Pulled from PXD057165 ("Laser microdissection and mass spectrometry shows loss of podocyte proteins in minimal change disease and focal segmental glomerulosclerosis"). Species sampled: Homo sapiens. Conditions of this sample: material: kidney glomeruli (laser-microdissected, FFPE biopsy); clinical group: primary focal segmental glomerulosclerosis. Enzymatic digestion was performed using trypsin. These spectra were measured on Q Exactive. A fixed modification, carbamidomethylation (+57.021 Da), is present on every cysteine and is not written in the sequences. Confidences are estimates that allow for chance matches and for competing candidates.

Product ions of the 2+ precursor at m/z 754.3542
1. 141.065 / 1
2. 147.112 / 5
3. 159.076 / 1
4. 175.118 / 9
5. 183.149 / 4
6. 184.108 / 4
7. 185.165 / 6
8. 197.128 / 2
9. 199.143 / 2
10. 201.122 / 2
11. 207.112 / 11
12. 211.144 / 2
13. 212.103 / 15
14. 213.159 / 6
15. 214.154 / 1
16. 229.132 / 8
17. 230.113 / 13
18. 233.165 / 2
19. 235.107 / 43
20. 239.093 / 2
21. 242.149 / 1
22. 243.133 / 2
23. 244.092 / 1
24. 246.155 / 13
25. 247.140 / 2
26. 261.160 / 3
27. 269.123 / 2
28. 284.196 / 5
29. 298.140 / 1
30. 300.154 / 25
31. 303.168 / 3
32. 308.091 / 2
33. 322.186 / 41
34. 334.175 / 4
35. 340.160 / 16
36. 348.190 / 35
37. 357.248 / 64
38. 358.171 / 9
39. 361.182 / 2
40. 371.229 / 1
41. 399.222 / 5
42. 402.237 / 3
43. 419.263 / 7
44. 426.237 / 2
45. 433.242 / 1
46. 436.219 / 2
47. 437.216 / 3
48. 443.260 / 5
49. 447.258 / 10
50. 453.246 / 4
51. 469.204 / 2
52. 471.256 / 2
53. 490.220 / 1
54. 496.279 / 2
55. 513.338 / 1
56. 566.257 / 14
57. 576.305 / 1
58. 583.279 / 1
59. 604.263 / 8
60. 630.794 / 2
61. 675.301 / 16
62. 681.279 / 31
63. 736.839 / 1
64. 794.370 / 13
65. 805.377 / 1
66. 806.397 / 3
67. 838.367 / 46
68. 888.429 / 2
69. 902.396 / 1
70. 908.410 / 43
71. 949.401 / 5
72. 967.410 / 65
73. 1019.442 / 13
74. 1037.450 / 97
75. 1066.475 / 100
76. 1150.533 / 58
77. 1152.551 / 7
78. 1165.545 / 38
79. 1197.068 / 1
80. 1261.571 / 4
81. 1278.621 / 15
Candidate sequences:
1) AGTQIENIDEDFR: 99%
Monoisotopic mass: 1506.6951 Da; Share of listed intensity explained: 40%; Bond coverage: 10 of 12; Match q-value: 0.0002; Protein's organism: Homo sapiens; Neutral mass: 1506.694 Da
Fragment matches: internal-GT-18 141.07, internal-GT 159.08, y1 175.12, b3-18 212.10, internal-QI-28 214.15, b3 230.11, internal-QI 242.15, internal-IE 243.13, internal-EN 244.09, y2 322.19, b4-18 340.16, b4 358.17, y3 437.22, a5 443.26, b5-18 453.25, b5 471.26, y4 566.26, y10-18^2+ 630.79, y5 681.28, y6 794.37, y7 908.41, y8-18 1019.44, y8 1037.45, y9 1150.53, y10-17 1261.57